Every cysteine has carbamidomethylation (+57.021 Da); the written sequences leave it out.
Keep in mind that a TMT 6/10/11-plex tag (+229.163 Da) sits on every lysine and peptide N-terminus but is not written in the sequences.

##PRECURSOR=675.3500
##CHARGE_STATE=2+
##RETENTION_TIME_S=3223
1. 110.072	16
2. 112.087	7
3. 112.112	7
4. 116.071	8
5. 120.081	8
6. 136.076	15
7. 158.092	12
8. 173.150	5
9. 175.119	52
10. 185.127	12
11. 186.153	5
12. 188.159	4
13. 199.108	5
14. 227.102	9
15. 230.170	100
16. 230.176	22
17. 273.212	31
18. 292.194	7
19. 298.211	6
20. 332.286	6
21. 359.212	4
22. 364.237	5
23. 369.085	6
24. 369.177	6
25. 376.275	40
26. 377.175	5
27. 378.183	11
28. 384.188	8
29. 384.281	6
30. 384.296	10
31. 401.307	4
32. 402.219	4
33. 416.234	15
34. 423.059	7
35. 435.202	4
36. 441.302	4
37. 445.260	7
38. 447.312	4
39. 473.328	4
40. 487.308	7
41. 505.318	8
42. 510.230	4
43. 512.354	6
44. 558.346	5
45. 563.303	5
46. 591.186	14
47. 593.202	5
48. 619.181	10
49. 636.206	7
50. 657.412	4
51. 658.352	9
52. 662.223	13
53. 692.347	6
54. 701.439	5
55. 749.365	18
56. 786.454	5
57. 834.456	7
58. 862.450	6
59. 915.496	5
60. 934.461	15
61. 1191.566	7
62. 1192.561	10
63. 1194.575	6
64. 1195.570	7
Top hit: SQLVEEMER [90%]
PTMs: only the fixed ones | Formula: C53[13C]4H97N14[15N]O20S | Explained intensity: 29% | Bonds covered: 6 of 8 | Observed mass: 1348.685 Da | Order not fixed by the main ion series: S1-Q2, M7-E8
Annotated peaks:
immonium R-17	112.087
y1-17	158.092
y1	175.119
whole tag	230.170
y3	435.202
b2	445.260
b3	558.346
b4	657.412
b5	786.454
b6	915.496

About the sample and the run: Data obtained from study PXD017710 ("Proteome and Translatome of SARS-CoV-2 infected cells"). Taxon: Homo sapiens. Sample details: run type: fraction series; material: cells; fraction: 1. The digest was prepared with trypsin. The fragmentation method was HCD, and the measurements were made on Q Exactive HF.